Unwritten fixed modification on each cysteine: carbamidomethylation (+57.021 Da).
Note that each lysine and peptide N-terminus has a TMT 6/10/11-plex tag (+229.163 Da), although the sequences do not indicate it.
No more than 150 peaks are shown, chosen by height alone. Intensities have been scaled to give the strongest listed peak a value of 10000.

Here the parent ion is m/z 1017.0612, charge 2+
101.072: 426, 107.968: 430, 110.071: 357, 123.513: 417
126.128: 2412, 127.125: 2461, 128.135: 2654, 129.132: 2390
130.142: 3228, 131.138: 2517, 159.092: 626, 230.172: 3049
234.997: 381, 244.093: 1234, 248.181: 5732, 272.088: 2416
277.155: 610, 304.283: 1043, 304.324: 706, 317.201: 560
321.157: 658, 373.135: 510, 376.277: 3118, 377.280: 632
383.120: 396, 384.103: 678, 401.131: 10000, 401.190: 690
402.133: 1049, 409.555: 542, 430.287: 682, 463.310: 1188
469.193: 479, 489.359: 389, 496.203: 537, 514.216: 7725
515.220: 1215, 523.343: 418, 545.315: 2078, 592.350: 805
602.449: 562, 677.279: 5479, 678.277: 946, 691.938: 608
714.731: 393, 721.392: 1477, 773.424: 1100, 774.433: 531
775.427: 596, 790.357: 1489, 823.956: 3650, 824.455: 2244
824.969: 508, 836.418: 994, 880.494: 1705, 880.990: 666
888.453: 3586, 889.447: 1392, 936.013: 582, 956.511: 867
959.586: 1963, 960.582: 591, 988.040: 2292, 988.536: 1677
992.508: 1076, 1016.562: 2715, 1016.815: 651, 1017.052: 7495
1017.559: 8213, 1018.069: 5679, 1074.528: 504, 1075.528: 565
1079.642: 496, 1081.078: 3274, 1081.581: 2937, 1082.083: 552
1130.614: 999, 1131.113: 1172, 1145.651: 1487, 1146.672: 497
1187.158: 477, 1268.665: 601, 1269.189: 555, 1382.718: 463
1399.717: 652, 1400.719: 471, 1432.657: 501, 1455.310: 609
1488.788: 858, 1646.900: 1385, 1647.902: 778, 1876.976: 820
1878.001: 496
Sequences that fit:
- SLDLDDWPMELIK [firm, 99%]
Modified residues: only the fixed ones | Formula: C87[13C]8H151N17[15N]2O27S | Explained intensity: 40% | Bond coverage: 9 of 12 | Order not fixed by the main ion series: L4-D5, P8-E10
Matched peaks: 126.128 = reporter ion | 127.125 = reporter ion | 128.135 = reporter ion | 129.132 = reporter ion | 130.142 = reporter ion | 131.138 = reporter ion | 159.092 = immonium W | 230.172 = whole tag | 317.201 = b1 | 376.277 = y1 | 377.280 = y1 isotope | 430.287 = b2 | 489.359 = y2 | 545.315 = b3 | 602.449 = y3 | 773.424 = b5 | 774.433 = b5 isotope | 888.453 = b6 | 959.586 = y6 | 960.582 = y6 isotope | 1017.052 = precursor++ | 1017.559 = precursor++ isotope | 1018.069 = precursor++ 2nd isotope | 1074.528 = b7 | 1075.528 = b7 isotope | 1145.651 = y7 | 1488.788 = y10

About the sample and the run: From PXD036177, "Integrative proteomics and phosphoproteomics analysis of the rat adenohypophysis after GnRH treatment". The sample under study is from Rattus norvegicus. Conditions of this sample: material: adenohypophysis; multiplexed conditions: negative control and GnRH (gonadorelin) treated. The sample was digested using trypsin. Run on Q Exactive HF, fragmented with HCD.